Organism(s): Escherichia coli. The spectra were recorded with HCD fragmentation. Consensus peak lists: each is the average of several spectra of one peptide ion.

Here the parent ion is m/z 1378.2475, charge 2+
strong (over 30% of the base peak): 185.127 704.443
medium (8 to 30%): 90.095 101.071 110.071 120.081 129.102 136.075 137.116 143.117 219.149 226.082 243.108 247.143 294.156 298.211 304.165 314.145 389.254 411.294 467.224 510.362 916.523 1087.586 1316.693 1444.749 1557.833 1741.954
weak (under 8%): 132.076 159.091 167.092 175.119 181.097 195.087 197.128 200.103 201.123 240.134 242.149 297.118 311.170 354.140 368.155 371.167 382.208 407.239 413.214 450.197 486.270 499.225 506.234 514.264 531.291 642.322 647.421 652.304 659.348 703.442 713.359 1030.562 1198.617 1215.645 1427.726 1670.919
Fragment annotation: 101.071 [Imm-Q], 110.071 [Imm-H], 120.081 [Imm-F], 167.092 [internal-GH-CO], 185.127 [y1], 195.087 [internal-GH], 200.103 [internal-QA], 219.149 [a2], 242.149 [internal-LQ], 243.108 [internal-NQ], 247.143 [b2], 294.156 [internal-GHV], 298.211 [y2], 304.165 [b3], 314.145 [internal-NQA], 371.167 [internal-NQAG], 407.239 [internal-GHVI], 411.294 [y3], 413.214 [internal-GINQ], 506.234 [internal-PDGHV], 510.362 [y4], 514.264 [b5-NH3], 531.291 [b5], 642.322 [b6-NH3], 647.421 [y5], 659.348 [b6], 704.443 [y6], 713.359 [b7-NH3], 916.523 [y8], 1030.562 [y9], 1087.586 [y10], 1215.645 [y11], 1316.693 [y12], 1427.726 [y13-NH3], 1444.749 [y13], 1557.833 [y14], 1670.919 [y15], 1741.954 [y16]
Peptide candidates: {"FVGINQAGQVALLQTQGNPDGHVILR(+10)": "99%"}
Formula: C115[13C]6H197N33[15N]4O36; Matched intensity: 76%; Backbone bonds with an ion: 19 of 25; Residues the ladder does not order: F1-V2, I4-N5, A7-V10, P19-D20